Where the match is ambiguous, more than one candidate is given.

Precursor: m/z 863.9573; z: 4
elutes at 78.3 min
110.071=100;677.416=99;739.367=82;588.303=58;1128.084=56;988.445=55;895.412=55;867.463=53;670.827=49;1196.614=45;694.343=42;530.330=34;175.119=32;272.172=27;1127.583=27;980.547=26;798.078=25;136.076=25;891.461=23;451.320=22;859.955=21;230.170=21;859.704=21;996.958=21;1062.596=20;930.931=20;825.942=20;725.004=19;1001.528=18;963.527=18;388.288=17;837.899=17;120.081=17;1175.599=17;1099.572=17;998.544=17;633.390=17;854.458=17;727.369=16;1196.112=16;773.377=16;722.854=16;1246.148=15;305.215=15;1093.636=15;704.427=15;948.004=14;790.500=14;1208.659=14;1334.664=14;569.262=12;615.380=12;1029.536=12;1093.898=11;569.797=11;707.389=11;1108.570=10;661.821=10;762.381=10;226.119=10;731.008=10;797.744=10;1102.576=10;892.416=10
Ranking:
  EAK[TMTpro]AC[Carbamidomethyl]VVHGSDLK[TMTpro]DMTSEQLDEILR - fairly confident
Modified residues: a TMTpro tag on K3, carbamidomethylation on C5 and a TMTpro tag on K13 | Calculated monoisotopic mass: 3451.7936 Da | Mass error: +1.9 ppm | Bond coverage: 9 of 24 | Protein match: Sodium/potassium-transporting ATPase subunit alpha-2 (Atp1a2, Q6PIE5) | Residues: 656-680 | Order taken from the database: E1-K3, C5-V6, G9-D14, M15-T16, S17-D21, E22-L24
Fragment ions:
  110.071 H immonium
  175.119 y1
  305.215 whole tag
  530.330 y4
  615.380 b3-H2O
  633.390 b3
  704.427 b4
  797.744 y18+++
  798.078 y18+++ isotope
  859.704 prec-NH3++++
  859.955 prec-NH3++++ isotope
  963.527 b6
  1062.596 b7
  1102.576 y9
  1127.583 y17++
  1128.084 y17++ isotope
  1196.112 y18++
  1196.614 y18++ isotope
  1334.664 y11

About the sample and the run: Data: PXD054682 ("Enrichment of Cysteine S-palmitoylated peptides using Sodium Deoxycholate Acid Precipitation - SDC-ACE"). The study covers Acyrthosiphon pisum and Mus musculus. Carbonate membrane enrichment, NEM blocking of free cysteines, Lys-C/trypsin digestion, TMTpro labelling, SDC acid precipitation, DTT de-palmitoylation and iodoacetamide alkylation, high-pH RP fractionation into 20 fractions; nanoLC C18, Orbitrap Exploris 480, HCD. Sample details: material: tissue membrane protein fraction (pooled TMT mix of six tissues); tmt channels: kidney, heart, brain, liver, brown adipose tissue, white adipose tissue (2 replicates each), tissue mixture; extract: SDC-ACE enriched de-palmitoylated peptides; method: TMTpro labelling, high pH RP fractionation, Orbitrap Exploris 480, HCD; fraction: high pH fraction 04. Enzyme used for proteolysis: trypsin. Fragmentation was done with HCD.